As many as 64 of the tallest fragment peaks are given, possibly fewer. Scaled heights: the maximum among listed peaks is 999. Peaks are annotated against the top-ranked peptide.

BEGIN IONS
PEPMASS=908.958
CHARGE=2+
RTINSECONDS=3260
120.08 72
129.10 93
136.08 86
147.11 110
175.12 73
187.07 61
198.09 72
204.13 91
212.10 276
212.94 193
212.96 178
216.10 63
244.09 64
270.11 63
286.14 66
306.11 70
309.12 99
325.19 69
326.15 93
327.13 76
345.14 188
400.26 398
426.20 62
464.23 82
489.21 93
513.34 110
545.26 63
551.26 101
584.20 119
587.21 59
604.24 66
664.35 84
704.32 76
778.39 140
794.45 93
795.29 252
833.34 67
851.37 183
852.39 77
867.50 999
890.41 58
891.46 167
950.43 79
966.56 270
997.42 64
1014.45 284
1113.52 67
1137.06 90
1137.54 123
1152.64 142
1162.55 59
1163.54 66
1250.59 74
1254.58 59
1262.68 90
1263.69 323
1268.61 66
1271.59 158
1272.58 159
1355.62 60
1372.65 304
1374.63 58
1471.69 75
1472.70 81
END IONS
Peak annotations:
y1 +K: 147.11
y2 +G: 204.13
y4 +PV: 400.26
y5 +L: 513.34
y8 +PEQ: 867.50
y9 +V: 966.56
y10 +W: 1152.64
b9: 950.43
y1-H2O: 129.10
b3-H2O: 244.09
b4-H2O: 345.14
b8-H2O: 833.34
int(SSQW): 489.21
Putative peptide: SSSTSSQWVPEQLPVGK (prob. 90%)
Formula: C79H125N21O28 | Matched intensity: 33% | Bond coverage: 7 of 16 | Organism: Danio rerio | Precursor neutral mass: 1815.901 Da | Stretches of unproven order: S1-Q7, P10-Q12, P14-V15
Likely also present: GTGEVTGTVYFNQEGEK, charge 2, m/z 908.42; its peaks: b3 216.10, b6 545.26, y6 704.32, y8 1014.45, y9 1113.52, y12 1372.65

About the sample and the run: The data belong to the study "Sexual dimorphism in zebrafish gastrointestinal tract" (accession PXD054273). The sample was taken from Danio rerio. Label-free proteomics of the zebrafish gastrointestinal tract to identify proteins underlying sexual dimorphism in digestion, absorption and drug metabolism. Experimental condition: material: gastrointestinal tract. Proteins were cut into peptides with trypsin. The spectra come from Q Exactive HF, and fragmentation was by HCD.